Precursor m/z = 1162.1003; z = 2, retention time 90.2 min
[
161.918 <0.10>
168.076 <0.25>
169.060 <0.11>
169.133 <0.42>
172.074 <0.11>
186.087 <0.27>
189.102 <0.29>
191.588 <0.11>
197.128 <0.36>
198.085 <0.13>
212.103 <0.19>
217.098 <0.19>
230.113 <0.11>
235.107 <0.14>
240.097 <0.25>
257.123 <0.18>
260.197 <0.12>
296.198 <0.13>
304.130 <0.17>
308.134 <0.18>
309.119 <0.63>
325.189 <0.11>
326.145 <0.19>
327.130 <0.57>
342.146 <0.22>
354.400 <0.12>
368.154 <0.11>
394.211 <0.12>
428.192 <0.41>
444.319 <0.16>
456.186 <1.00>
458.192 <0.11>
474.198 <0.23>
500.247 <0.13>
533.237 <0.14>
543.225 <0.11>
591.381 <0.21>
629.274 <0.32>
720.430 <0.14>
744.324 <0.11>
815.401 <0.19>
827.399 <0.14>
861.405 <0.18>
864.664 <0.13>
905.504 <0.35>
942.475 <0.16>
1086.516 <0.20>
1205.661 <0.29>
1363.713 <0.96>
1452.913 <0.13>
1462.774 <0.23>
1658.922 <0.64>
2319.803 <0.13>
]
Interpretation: QGASFSSPVVGTATQGQEFAILK
Confidence: 99%
Mods: none
Monoisotopic mass: 2322.1856 Da
Precursor mass error: +0.2 ppm
Backbone bonds with an ion: 11 of 22
Source protein: Uncharacterized protein (BG04_437, A0A0B6AEG4)
Residues: 74-96
Neutral mass: 2322.186 Da
Order not fixed by the main ion series: Q1-G2, S4-S7, P8-V9, G11-T12, A13-Q15, G16-Q17, A20-I21, L22-K23
Fragment ions: 168.076 (b2-18); 169.060 (b2-17); 169.133 (int. PV-28); 186.087 (b2); 197.128 (int. PV); 212.103 (int. TQ-18); 217.098 (int. SF-18); 230.113 (int. TQ); 235.107 (int. SF); 240.097 (b3-17); 257.123 (b3); 260.197 (y2); 296.198 (int. PVV); 326.145 (b4-18); 327.130 (b4-17); 444.319 (y4); 474.198 (b5-17); 591.381 (y5); 720.430 (y6); 744.324 (b8-18); 861.405 (b9); 905.504 (y8); 942.475 (b10-18); 1205.661 (y11); 1363.713 (y13); 1462.774 (y14); 1658.922 (y16)

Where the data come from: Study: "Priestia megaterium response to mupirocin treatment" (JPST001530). The sample was obtained from Priestia megaterium NBRC 15308 = ATCC 14581. Sample conditions: strain: NBRC 15308 (ATCC 14581). The protease here was trypsin. The experiment used Q Exactive as its mass spectrometer.